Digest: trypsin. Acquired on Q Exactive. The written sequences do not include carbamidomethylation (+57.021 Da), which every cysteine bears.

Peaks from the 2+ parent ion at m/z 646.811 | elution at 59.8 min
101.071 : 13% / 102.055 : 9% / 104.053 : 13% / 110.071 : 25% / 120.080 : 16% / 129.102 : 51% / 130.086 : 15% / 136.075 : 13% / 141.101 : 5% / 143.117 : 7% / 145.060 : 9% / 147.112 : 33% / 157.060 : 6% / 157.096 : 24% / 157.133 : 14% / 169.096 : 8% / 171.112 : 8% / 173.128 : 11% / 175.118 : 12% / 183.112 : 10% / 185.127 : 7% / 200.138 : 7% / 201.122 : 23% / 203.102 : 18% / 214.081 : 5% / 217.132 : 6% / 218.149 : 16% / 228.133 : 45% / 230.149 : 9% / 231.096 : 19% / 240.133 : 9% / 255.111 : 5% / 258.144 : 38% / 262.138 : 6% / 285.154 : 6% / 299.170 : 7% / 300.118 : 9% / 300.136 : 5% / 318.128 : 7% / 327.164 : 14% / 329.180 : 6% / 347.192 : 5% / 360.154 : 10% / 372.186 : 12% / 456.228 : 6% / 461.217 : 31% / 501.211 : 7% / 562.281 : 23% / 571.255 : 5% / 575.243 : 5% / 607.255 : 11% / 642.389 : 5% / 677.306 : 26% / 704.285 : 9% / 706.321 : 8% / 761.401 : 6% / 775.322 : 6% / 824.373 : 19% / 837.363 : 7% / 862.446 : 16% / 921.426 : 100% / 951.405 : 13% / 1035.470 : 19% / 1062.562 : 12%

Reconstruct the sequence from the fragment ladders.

Precursor record: m/z 646.811 | charge 2+ | neutral mass 1291.607 Da.

y ladder, read from the C-terminal end, beginning with water plus a proton (19.018):
y1 147.112: +128.094 = K
y2 218.149: +71.037 = A
y3 347.192: +129.043 = E
y5 562.281: +215.089 = possibly N + T, or Q + S (order not shown)
y6 677.306: +115.025 = D
y7 824.373: +147.067 = F
y8 921.426: +97.053 = P
y9 1035.470: +114.044 = N
Gap between the last y ion and the whole peptide (MH+): 257.14 = possibly E + K, or R + T (order not shown)

Reading from the N-terminal end, the b series starts at a proton (1.007):
b2 145.060: +144.053 = possibly G + S (order not shown)
b3 258.144: +113.084 = L/I
b4 372.186: +114.042 = N

These steps get as far as <144.053>LNPFD<215.089>EAK, leaving the gaps open. Read L as L or I.

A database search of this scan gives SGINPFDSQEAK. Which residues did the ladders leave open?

Gap 144.053 -> SG (144.053)
Gap 215.089 -> SQ (215.091)
Total: 1291.604 Da calculated, 1291.607 Da from the precursor.

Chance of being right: 0.99
Labelled peaks: 101.071 imm. Q | 102.055 imm. E | 120.080 imm. F | 129.102 y1-H2O | 130.086 y1-NH3 | 143.117 int GI-CO | 145.060 b2 | 147.112 y1 | 171.112 int GI | 200.138 y2-H2O | 201.122 y2-NH3 | 218.149 y2 | 228.133 int IN | 230.149 a3 | 240.133 b3-H2O | 258.144 b3 | 285.154 int GIN | 329.180 y3-H2O | 347.192 y3 | 360.154 int PFD | 372.186 b4 | 461.217 y8++ | 562.281 y5 | 575.243 int PFDSQ | 677.306 y6 | 704.285 int PFDSQE | 824.373 y7 | 921.426 y8 | 1035.470 y9